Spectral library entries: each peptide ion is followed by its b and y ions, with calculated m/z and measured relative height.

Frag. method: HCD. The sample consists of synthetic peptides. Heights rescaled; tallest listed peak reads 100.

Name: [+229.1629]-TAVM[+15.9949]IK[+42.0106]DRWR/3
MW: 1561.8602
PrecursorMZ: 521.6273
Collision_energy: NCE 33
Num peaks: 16
175.12 23 y1+
259.15 100 y3++
316.67 3 y4++
331.22 5 b1+
361.20 9 y2+
401.72 3 y5++
402.26 15 b2+
458.26 9 y6++
501.32 34 b3+
517.30 12 y3+
601.84 7 b8++
616.83 1 y9++
632.33 1 y4+
648.36 8 b4+
694.88 4 b9++
1046.58 4 b7+

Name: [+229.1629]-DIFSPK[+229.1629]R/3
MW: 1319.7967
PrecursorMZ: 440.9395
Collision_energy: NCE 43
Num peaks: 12
175.12 56 y1+
315.22 7 y3++
345.20 100 b1+
358.73 5 y4++
432.27 7 y5++
458.28 77 b2+
488.81 23 y6++
605.35 27 b3+
629.43 2 y3+
692.38 12 b4+
716.46 3 y4+
863.53 4 y5+